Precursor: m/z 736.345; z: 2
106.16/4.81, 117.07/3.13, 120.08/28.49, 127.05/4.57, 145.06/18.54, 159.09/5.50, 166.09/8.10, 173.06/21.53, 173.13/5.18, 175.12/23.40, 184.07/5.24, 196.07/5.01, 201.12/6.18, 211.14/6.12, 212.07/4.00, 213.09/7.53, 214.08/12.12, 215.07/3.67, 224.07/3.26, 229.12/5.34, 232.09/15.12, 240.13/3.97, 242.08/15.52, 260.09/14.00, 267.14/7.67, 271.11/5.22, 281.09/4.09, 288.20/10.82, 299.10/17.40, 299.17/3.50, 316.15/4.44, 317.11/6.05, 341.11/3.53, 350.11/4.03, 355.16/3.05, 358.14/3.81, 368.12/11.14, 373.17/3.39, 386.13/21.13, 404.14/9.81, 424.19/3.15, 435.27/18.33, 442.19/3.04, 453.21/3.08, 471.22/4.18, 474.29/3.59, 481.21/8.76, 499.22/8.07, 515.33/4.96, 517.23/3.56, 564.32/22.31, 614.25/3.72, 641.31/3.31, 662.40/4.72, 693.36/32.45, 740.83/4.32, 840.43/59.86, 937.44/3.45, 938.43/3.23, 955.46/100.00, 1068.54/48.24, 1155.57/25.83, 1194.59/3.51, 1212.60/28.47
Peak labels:
- 175.12: y1 +R
- 288.20: y2 +L
- 435.27: y3 +F
- 564.32: y4 +E
- 693.36: y5 +E
- 840.43: y6 +F
- 955.46: y7 +D
- 1068.54: y8 +L
- 1155.57: y9 +S
- 1212.60: y10 +G
- 173.06: b2 +DG
- 260.09: b3 +S
- 317.11: b4 +G
- 404.14: b5 +S
- 517.23: b6 +L
- 937.44: y7-18
- 938.43: y7-17
- 1194.59: y10-18
- 641.31: y11-18^2
- 242.08: b3-18
- 299.10: b4-18
- 386.13: b5-18
- 499.22: b6-18
- 614.25: b7-18
- 145.06: a2
- 232.09: a3
- 173.13: int. SL-28
- 201.12: int. SL
- 229.12: int. LD
- 316.15: int. SLD
- 373.17: int. GSLD
- 120.08: Imm-F
Peptide matches:
* DGSGSLDFEEFLR - near certain
PTMs: none; Monoisotopic mass: 1470.6627 Da; Matched intensity: 78%; Bonds covered: 11 of 12; Protein's organism: Nematostella vectensis; Order not shown by the fragments: D1-G2

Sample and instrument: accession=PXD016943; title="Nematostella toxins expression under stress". The biological source of the sample is Nematostella vectensis. Experimental condition: material: whole polyps (3 females pooled); strain: North Carolina population; treatment: control (20 °C, normal conditions). Digestion protease: trypsin. Setup: Q Exactive, HCD.